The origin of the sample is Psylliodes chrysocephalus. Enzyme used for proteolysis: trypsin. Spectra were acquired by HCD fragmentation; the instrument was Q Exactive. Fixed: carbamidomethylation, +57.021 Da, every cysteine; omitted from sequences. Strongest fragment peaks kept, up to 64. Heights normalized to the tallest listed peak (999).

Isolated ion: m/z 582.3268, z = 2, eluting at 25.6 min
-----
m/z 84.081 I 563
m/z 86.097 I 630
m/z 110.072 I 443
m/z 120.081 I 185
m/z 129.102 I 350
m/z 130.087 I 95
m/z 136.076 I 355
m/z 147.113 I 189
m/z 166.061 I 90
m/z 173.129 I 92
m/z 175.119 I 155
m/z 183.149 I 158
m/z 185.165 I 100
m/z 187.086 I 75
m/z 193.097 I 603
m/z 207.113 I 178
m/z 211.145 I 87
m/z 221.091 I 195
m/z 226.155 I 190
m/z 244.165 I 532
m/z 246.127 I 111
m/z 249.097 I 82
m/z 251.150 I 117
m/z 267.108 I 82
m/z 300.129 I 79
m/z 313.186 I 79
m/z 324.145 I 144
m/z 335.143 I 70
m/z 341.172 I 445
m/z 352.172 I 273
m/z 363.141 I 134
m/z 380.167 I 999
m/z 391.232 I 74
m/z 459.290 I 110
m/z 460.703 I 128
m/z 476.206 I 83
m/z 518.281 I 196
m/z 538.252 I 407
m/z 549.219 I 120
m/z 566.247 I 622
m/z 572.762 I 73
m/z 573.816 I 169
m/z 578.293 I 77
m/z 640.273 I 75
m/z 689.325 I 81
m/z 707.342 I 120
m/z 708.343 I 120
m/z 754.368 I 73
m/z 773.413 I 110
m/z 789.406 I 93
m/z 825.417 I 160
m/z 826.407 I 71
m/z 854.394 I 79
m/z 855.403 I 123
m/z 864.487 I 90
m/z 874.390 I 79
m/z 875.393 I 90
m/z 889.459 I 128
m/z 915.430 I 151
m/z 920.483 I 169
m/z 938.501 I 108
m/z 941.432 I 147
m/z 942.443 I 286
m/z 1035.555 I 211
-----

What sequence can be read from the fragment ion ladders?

Charge 2+ and m/z 582.3268 put the neutral mass of the precursor at 1162.639 Da.

Take water plus a proton (19.018) as the start and read the y series from the C-terminus:
y1 147.113: +128.095 = K
y2 244.165: +97.052 = P
y3 391.232: +147.067 = F
y? 754.368: +363.136 = a gap that this step does not resolve
y? 825.417: +71.049 = A
y? 938.501: +113.084 = L/I
y? 1035.555: +97.054 = P
Subtract the last y ion from the whole peptide (MH+): 128.09 = K

b ions in order from the N-terminus, measured from a proton (1.007):
b2 226.155: +225.148 = possibly K + P
b? 773.413: +547.258 = a gap that this step does not resolve
b? 920.483: +147.070 = F
From the final b ion to the full peptide (MH+, water subtracted): 225.15 = possibly K + P

What the steps support is KPLA{363.136}FPK; they leave the rest open. Read L as L or I.

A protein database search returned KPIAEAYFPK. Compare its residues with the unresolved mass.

- EAY: calculated 363.143, observed 363.136
Total: 1162.639 Da calculated, 1162.639 Da from the precursor.

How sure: secure, 99%
Ion assignments: 84.081 imm. K-NH3, 86.097 imm. L/I, 120.081 imm. F, 129.102 y1-H2O+, 130.087 y1-NH3+, 136.076 imm. Y, 147.113 y1+, 226.155 b2+, 244.165 y2+, 391.232 y3+, 518.281 y9++, 573.816 precursor-NH3++, 754.368 y6+, 773.413 b7+, 825.417 y7+, 920.483 b8+, 938.501 y8+, 1035.555 y9+